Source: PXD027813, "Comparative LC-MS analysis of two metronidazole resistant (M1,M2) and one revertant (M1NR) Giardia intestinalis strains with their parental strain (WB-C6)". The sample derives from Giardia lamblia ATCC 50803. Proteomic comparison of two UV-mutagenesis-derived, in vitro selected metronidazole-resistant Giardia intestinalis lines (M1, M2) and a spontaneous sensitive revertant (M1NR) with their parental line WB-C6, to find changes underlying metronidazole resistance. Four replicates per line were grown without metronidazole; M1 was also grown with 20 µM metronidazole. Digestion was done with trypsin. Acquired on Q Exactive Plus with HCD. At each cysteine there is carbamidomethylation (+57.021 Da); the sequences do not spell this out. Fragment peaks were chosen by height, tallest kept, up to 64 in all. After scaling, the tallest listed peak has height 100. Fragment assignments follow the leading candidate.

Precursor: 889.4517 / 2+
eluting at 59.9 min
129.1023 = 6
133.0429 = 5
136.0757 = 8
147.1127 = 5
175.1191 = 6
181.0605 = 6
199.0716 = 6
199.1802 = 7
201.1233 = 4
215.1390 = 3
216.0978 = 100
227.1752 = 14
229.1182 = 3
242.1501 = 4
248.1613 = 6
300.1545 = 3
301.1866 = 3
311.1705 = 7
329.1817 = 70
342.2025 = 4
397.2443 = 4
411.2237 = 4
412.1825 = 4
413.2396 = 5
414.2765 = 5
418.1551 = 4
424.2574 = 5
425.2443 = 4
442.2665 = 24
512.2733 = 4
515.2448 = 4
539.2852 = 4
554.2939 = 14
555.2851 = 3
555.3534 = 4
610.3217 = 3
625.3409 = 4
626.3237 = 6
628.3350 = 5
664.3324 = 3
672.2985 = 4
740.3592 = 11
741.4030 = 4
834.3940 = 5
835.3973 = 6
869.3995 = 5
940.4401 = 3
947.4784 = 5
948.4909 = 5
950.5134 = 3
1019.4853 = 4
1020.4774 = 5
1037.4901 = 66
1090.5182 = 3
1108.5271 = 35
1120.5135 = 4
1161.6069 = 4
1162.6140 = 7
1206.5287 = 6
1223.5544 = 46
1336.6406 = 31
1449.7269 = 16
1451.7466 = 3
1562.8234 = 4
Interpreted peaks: {"129.1023": "y1-H2O", "136.0757": "imm Y", "147.1127": "y1", "199.0716": "b2-NH3", "199.1802": "int(IL-CO)", "201.1233": "int(LD-CO)", "216.0978": "b2", "227.1752": "int(IL)", "229.1182": "int(LD)", "242.1501": "int(QI)", "248.1613": "y2", "300.1545": "int(LDA)", "301.1866": "a3", "311.1705": "b3-H2O", "329.1817": "b3", "342.2025": "int(LLD)", "411.2237": "y3", "412.1825": "int(PAEN)", "413.2396": "int(LLDA)", "424.2574": "b4-H2O", "425.2443": "b4-NH3", "442.2665": "b4", "512.2733": "y4", "555.3534": "b5", "740.3592": "y6", "869.3995": "y7", "940.4401": "y8", "1019.4853": "y9-H2O", "1037.4901": "y9", "1090.5182": "y10-H2O", "1108.5271": "y10", "1206.5287": "y11-NH3", "1223.5544": "y11", "1336.6406": "y12", "1449.7269": "y13", "1562.8234": "y14"}
Plausible peptides: {"SQILLDAPAENNTYTK": 0.99}
Modified residues: none; Molecular formula: C77H124N20O28; Calculated monoisotopic mass: 1776.8894 Da; Precursor error: -0.3 ppm; Backbone bonds with an ion: 13 of 15; Taxon: Giardia intestinalis; Observed mass: 1776.889 Da; Order not shown by the fragments: S1-Q2